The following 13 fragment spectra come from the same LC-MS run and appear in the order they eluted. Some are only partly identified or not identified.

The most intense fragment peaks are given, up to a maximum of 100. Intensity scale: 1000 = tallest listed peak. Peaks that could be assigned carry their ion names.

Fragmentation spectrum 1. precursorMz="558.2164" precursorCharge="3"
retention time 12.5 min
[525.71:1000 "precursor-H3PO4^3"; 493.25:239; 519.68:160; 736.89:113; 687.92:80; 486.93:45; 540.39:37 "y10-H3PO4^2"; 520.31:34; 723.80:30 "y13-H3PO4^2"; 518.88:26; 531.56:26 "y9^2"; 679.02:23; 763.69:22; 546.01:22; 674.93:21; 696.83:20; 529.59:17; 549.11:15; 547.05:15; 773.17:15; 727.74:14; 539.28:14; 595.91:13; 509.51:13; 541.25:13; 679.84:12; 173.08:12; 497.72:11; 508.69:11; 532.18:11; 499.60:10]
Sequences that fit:
1) KS[+79.9663]LSDSESDDSKS[+79.9663]K, 0.15
2) KSLS[+79.9663]DSESDDS[+79.9663]KSK, 0.10
3) KSLS[+79.9663]DSES[+79.9663]DDSKSK, 0.10
4) KS[+79.9663]LSDSESDDS[+79.9663]KSK, 0.10
5) none of these, 0.55
The fragments leave the site open.

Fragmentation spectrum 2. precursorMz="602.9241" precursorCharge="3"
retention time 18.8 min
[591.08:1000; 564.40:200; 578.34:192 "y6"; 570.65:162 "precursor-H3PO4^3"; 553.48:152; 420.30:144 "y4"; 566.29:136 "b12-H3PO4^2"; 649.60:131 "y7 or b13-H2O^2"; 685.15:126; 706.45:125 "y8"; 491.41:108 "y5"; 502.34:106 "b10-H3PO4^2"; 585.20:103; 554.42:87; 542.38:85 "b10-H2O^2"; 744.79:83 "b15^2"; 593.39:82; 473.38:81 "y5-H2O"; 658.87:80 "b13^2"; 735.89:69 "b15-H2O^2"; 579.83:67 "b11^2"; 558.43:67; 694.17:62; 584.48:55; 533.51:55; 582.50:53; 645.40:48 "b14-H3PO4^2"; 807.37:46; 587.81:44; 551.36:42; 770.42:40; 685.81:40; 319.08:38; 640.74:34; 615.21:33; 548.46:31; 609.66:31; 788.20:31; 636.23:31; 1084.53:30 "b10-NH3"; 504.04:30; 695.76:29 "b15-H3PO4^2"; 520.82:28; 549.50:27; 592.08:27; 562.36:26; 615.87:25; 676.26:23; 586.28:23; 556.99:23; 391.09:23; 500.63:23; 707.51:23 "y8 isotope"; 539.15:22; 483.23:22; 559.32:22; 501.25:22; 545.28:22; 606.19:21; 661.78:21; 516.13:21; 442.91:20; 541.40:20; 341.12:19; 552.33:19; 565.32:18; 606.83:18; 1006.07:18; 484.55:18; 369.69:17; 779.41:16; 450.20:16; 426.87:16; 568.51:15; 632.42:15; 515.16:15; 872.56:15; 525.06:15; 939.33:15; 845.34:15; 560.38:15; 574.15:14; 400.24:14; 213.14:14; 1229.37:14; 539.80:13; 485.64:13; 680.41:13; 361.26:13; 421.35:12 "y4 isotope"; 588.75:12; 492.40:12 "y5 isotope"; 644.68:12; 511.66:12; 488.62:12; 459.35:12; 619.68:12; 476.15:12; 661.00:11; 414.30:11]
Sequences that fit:
1) S[+79.9663]RTGSESSQTGASATSGR, 0.35
2) SRTGS[+79.9663]ESSQTGASATSGR, 0.30
3) SRT[+79.9663]GSESSQTGASATSGR, 0.20
4) SRTGSES[+79.9663]SQTGASATSGR, 0.10
The fragments leave the site open.

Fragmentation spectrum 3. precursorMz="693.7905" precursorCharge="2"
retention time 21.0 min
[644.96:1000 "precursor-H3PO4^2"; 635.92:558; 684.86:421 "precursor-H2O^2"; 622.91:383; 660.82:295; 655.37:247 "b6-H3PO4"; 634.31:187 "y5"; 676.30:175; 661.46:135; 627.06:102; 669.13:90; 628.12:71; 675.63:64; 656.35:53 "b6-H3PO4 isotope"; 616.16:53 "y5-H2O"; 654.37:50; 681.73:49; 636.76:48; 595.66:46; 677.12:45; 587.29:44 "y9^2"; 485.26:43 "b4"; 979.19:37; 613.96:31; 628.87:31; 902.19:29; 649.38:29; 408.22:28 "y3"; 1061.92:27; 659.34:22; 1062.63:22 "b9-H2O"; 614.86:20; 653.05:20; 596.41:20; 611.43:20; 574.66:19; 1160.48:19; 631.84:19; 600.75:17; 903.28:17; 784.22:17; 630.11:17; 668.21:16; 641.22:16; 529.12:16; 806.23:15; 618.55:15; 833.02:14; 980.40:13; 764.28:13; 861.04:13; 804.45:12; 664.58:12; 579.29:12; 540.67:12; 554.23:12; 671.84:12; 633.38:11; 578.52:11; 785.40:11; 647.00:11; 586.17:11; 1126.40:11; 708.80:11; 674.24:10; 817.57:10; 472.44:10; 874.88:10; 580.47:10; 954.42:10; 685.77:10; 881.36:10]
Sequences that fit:
1) NVRDTS[+79.9663]PETC[+57.0215]K, 0.98
PTMs: phosphorylation on S6 and carbamidomethylation on C10
Intensity explained: 42%

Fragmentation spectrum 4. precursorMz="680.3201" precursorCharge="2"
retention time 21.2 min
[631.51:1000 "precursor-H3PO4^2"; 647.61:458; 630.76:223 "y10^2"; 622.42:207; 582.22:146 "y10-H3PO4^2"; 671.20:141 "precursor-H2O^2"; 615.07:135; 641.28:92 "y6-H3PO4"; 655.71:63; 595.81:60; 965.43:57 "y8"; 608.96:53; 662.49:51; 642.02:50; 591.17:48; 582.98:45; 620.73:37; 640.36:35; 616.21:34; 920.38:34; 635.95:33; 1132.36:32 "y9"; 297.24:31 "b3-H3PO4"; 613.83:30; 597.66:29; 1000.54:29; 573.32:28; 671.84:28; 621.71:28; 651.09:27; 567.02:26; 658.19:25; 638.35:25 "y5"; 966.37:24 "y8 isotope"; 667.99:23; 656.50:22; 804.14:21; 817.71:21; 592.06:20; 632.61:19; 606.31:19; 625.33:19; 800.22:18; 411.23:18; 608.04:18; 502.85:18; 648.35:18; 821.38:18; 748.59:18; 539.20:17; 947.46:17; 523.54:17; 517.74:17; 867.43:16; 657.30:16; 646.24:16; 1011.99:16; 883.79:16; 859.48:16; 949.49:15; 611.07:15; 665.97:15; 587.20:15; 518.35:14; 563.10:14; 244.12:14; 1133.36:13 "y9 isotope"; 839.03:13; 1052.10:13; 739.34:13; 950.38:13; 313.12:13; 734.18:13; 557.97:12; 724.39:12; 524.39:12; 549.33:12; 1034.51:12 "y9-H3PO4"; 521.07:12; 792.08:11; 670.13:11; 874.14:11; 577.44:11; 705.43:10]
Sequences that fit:
1) VKS[+79.9663]PETVKS[+79.9663]PK, 0.95
PTMs: phosphorylation on S3 and phosphorylation on S9
Intensity explained: 43%

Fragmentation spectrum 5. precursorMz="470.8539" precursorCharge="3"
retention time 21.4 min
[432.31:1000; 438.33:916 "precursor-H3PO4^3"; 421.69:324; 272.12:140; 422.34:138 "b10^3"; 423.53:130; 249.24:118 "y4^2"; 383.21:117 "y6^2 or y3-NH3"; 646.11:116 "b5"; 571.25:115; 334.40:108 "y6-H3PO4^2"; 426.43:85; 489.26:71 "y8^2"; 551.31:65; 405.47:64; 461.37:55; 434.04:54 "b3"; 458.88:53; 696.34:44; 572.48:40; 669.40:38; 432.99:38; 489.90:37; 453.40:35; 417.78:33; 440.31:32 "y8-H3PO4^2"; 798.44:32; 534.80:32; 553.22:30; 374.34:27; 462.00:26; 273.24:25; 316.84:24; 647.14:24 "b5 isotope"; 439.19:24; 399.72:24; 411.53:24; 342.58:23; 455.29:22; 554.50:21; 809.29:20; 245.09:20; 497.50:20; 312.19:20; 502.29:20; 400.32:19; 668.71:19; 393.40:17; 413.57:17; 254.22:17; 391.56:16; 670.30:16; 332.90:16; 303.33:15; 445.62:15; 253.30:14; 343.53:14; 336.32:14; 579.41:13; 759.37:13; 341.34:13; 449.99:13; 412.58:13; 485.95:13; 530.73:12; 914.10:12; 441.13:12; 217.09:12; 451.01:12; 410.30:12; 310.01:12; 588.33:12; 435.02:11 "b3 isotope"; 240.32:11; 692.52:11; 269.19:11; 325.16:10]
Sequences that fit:
1) HDT[+79.9663]PDTS[+79.9663]PPRK, 0.95
PTMs: phosphorylation on T3 and phosphorylation on S7
Intensity explained: 35%

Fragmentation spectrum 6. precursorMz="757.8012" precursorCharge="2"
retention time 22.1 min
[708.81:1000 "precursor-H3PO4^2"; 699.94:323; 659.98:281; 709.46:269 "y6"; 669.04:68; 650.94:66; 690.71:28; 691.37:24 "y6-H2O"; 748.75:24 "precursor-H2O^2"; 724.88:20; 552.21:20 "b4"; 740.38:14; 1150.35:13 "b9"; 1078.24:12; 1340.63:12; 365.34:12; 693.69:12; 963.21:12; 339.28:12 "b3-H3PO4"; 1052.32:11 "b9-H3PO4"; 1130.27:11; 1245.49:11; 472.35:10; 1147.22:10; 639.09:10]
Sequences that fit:
1) RLS[+79.9663]DSS[+79.9663]TKDSMK, 0.60
2) RLS[+79.9663]DSST[+79.9663]KDSMK, 0.25
3) RLS[+79.9663]DS[+79.9663]STKDSMK, 0.10
The fragments leave the site open.

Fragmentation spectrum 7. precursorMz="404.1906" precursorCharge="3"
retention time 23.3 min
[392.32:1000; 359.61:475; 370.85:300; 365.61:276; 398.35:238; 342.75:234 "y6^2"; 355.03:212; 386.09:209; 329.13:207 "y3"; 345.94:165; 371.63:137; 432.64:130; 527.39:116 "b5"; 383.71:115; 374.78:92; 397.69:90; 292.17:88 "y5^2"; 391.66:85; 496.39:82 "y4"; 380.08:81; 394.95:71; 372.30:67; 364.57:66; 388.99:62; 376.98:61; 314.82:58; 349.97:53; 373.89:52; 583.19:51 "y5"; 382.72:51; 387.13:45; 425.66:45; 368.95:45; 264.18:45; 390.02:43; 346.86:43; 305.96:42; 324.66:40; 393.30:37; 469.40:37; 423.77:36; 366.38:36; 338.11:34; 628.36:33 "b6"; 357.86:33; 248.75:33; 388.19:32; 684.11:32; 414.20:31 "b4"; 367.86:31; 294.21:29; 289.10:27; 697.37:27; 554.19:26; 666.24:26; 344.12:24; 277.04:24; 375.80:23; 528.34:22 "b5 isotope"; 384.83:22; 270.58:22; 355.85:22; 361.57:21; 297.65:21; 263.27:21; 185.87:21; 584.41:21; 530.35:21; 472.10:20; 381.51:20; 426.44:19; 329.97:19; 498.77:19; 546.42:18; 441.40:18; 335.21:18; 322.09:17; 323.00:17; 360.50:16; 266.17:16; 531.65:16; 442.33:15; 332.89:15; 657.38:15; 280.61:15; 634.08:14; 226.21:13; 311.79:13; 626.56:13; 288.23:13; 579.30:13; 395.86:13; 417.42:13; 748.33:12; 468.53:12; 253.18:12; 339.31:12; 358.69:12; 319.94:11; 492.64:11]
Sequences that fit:
1) RADALTSS[+79.9663]PGR, 0.98
PTMs: phosphorylation on S8
Intensity explained: 13%

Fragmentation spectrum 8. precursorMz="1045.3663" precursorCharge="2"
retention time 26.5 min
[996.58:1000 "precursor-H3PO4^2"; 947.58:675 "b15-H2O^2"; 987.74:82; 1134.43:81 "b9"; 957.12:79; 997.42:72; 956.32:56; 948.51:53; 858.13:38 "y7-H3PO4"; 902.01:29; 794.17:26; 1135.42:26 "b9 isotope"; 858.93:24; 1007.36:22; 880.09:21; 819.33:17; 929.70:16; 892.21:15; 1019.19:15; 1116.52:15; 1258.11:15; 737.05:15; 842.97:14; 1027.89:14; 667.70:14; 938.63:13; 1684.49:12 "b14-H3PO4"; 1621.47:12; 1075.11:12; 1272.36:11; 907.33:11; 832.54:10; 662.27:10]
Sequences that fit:
1) YREVRDEADAQS[+79.9663]S[+79.9663]DEC[+57.0215], 0.90
PTMs: phosphorylation on S12, phosphorylation on S13 and carbamidomethylation on C16
Intensity explained: 73%

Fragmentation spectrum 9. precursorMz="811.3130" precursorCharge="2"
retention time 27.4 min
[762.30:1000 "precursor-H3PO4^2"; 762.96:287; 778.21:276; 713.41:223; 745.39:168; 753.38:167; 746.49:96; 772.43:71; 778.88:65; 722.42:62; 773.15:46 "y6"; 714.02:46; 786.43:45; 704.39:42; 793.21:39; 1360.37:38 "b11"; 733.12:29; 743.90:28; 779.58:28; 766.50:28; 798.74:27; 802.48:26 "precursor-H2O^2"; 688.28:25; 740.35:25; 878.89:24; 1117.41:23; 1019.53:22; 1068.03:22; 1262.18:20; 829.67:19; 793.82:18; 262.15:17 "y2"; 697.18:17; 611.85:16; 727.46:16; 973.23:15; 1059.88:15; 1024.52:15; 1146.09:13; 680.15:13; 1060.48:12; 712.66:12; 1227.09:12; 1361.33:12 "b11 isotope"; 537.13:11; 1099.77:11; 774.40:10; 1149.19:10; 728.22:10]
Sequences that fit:
1) S[+79.9663]RS[+79.9663]ASSLHVC[+57.0215]DSR, 0.65
2) S[+79.9663]RSAS[+79.9663]SLHVC[+57.0215]DSR, 0.10
3) SRS[+79.9663]AS[+79.9663]SLHVC[+57.0215]DSR, 0.05
4) S[+79.9663]RSASS[+79.9663]LHVC[+57.0215]DSR, 0.05
The fragments leave the site open.

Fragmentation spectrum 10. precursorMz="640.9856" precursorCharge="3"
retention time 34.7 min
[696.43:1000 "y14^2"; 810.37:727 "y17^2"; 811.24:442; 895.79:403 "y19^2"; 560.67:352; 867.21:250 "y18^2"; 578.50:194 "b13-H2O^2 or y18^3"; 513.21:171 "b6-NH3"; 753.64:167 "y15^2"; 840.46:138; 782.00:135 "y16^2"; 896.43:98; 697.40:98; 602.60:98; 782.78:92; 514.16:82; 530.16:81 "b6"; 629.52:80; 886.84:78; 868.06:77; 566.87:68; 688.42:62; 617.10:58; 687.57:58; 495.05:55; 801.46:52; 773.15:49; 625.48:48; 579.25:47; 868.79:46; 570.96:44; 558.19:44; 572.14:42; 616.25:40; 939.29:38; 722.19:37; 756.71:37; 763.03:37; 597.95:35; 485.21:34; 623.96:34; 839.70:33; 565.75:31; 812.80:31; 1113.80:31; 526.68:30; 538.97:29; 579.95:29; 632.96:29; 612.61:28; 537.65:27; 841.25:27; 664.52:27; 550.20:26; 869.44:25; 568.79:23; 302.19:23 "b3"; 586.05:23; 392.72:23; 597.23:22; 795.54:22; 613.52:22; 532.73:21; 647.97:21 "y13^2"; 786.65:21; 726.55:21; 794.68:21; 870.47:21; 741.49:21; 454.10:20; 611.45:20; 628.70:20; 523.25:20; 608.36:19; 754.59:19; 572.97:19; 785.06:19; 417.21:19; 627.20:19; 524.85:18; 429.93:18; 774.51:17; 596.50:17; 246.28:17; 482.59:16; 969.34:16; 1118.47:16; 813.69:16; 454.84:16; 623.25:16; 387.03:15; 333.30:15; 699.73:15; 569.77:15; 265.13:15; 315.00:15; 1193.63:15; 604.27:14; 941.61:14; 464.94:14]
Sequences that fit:
1) MGLGGNPYGPAGTGKTESVK, 0.99
PTMs: none
Intensity explained: 46%

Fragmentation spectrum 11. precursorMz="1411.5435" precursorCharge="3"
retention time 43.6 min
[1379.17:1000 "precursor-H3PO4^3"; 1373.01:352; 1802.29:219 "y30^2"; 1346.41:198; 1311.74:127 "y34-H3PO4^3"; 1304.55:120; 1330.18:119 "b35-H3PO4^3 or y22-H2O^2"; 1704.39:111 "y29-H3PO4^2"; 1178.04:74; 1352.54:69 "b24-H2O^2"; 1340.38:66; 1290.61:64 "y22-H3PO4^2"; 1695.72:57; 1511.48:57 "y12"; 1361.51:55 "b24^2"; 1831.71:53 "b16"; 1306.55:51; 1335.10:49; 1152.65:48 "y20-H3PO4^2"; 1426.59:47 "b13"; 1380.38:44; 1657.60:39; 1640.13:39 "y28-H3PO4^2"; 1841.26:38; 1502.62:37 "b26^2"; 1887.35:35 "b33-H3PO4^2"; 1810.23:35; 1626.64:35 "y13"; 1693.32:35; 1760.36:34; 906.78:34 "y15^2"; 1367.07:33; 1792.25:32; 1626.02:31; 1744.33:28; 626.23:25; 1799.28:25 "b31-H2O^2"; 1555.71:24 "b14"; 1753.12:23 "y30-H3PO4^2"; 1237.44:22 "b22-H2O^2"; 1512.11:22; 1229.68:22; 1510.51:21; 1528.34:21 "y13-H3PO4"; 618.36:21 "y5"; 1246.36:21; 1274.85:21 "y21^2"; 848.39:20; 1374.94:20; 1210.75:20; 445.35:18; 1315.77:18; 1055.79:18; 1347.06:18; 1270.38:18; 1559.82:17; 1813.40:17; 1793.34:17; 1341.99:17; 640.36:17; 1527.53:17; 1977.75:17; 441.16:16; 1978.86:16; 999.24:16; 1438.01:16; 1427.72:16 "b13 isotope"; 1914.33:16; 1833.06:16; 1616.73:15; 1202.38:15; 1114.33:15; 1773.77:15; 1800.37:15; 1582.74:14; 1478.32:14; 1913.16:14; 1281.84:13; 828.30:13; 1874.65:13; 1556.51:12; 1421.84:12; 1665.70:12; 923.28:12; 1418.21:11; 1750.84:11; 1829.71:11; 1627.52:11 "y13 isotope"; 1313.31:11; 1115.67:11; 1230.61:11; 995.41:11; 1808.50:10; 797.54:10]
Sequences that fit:
1) MAGQEIPEEGREVEEFSEEEDADDS[+79.9663]DDS[+79.9663]EAEKQSQK, 0.75
2) MAGQEIPEEGREVEEFSEEEDADDS[+79.9663]DDSEAEKQS[+79.9663]QK, 0.15
3) none of these, 0.10
The fragments leave the site open.

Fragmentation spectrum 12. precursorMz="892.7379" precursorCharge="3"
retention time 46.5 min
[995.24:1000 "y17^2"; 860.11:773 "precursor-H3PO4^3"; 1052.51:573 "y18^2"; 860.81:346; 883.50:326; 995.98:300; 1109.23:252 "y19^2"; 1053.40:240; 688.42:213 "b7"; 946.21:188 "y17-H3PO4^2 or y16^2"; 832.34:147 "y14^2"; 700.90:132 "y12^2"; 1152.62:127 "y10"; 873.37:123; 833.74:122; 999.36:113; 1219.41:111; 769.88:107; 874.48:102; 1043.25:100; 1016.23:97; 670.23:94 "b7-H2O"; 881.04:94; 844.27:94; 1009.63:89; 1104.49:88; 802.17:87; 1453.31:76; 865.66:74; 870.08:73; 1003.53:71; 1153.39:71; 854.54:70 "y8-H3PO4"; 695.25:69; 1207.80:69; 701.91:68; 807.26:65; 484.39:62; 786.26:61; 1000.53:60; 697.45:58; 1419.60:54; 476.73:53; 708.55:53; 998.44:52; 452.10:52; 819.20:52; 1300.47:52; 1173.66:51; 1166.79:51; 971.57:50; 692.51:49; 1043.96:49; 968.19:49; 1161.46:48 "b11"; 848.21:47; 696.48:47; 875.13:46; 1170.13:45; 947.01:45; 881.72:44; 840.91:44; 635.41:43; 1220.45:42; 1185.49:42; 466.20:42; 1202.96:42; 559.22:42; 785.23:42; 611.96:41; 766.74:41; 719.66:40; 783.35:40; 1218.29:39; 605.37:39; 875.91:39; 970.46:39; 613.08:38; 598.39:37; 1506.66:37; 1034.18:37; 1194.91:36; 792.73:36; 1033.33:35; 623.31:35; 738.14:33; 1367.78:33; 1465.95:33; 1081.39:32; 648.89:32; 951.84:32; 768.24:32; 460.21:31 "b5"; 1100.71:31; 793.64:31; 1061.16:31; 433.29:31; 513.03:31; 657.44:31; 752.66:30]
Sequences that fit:
1) VGDTSLDPNDFDFTVTGRGS[+79.9663]PSRR, 0.80
2) VGDTSLDPNDFDFTVTGRGSPS[+79.9663]RR, 0.10
The fragments leave the site open.

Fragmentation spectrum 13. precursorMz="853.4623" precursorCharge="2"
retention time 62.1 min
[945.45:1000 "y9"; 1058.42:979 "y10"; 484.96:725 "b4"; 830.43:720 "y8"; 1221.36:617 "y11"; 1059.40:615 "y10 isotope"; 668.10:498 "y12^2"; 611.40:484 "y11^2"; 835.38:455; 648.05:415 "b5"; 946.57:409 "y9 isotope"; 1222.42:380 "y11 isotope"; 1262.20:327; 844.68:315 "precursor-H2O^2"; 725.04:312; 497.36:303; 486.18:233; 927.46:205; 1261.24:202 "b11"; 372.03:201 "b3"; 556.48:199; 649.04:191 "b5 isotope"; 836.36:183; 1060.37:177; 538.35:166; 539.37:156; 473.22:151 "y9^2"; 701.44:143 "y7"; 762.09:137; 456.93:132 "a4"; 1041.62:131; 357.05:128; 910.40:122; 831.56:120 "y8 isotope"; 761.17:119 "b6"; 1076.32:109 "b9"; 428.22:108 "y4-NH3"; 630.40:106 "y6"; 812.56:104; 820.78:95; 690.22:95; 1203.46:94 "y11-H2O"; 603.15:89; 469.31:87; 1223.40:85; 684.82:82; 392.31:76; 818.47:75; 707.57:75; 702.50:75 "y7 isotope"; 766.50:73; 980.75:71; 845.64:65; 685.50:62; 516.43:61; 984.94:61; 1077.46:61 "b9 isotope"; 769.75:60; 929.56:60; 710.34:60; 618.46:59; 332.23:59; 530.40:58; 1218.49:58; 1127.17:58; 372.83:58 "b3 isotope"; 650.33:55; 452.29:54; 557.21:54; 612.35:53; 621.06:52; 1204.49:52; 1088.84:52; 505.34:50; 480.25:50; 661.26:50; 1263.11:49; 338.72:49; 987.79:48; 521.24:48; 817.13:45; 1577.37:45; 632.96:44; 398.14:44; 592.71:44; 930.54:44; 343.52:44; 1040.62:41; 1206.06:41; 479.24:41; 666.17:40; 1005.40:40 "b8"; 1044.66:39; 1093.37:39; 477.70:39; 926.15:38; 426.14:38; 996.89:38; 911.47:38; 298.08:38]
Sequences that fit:
1) [-17.0265]-QFLLYLDEANALGKK, 0.99
PTMs: cyclisation to pyroglutamate on the N-terminus
Intensity explained: 58%

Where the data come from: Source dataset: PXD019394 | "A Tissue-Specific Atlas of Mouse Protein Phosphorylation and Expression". The biological material was derived from Mus musculus. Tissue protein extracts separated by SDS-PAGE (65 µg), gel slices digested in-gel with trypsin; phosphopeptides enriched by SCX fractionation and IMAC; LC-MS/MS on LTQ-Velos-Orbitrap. Sample details: run type: fraction series; material: testis; extract: phosphopeptides, SCX-IMAC enrichment; fraction: 11. The peptides come from proteins digested with trypsin. Spectra were acquired by CID fragmentation. Fragments were measured at unit resolution, so match them within 0.5 m/z.